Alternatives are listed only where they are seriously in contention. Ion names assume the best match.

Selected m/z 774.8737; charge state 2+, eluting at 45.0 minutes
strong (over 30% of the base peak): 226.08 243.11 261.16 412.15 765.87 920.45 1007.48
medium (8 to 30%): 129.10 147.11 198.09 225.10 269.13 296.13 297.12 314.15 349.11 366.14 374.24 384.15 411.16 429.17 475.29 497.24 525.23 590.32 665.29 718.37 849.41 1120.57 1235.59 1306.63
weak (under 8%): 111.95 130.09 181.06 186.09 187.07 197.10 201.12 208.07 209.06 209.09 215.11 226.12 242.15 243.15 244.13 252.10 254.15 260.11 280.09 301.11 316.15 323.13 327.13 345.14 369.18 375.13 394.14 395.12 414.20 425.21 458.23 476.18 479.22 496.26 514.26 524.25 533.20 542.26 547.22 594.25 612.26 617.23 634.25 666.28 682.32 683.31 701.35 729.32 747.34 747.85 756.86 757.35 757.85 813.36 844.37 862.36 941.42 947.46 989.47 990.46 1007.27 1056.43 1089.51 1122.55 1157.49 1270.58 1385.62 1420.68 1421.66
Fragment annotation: y1 (147.11); y2 (261.16); y3 (374.24); y4 (475.29); y5 (590.32); y6 (718.37); y7 (849.41); y7(2+) (425.21); y8 (920.45); y9 (1007.48); y10 (1120.57); y11 (1235.59); y12 (1306.63); y13 (1420.68); b2 (243.11); b3 (314.15); b4 (429.17); b5 (542.26); y1-18 (129.10); y1-17 (130.09); y2-18 (243.15); y2-17 (244.13); y6-17 (701.35); y9-18 (989.47); y9-17 (990.46); b2-18 (225.10); b2-17 (226.08); b3-18 (296.13); b3-17 (297.12); b4-18 (411.16); b4-17 (412.15); b5-18 (524.25); b5-17 (525.23); b6-17 (612.26); b7-18 (682.32); b8-18 (813.36); b9-18 (941.42); b11-18 (1157.49); b12-18 (1270.58); a2 (215.11); a5 (514.26); precursor-18(2+) (765.87); internal-NA (186.09); internal-AD (187.07); internal-IS (201.12); internal-MQ (260.11); internal-NAD (301.11); internal-DIS (316.15); internal-QDT-18 (327.13); internal-QDT (345.14); internal-MQD (375.13); internal-NADI (414.20); internal-QDTI (458.23); internal-MQDT (476.18)
Top hit: QNADISAMQDTINK, probability 99%
Modified residues: none; Precursor error: +5.1 ppm; Explained intensity: 79%; Bond coverage: 13 of 13; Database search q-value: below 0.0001; Protein: Neurofilament light polypeptide (Nefl, P08551); Protein positions: 341-354; Species: Mus musculus; Observed mass: 1547.733 Da; Residues whose order the peaks leave open: none

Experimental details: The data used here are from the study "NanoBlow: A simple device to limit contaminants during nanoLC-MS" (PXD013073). The sample is from Mus musculus. Experimental condition: material: brain tryptic digest; dose: 100 ng peptide injected. The protease here was trypsin. The fragmentation method was HCD, and the measurements were made on Q Exactive.